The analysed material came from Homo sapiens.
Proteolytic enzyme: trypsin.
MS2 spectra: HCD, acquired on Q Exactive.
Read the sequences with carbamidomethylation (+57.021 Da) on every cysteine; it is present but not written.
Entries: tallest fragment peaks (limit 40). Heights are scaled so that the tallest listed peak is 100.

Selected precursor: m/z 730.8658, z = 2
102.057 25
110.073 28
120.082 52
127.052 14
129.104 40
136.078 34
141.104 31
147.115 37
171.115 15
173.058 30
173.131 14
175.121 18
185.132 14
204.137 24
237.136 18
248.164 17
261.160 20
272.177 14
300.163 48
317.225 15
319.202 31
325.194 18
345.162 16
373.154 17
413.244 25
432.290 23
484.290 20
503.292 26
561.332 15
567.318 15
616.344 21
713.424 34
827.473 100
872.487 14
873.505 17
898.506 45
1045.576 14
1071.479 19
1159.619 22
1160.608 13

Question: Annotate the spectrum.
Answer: y1 147.115, y2 261.160, y4 503.292, y7 827.473, y8 898.506, y9 1045.576, y11 1159.619, b2 173.058, y1-H2O 129.104, internal-PNI 325.194, internal-PNILE 567.318, imm. E 102.057, imm. F 120.082

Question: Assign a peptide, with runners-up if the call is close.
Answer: GDEGGFAPNILENK (prob. 0.99)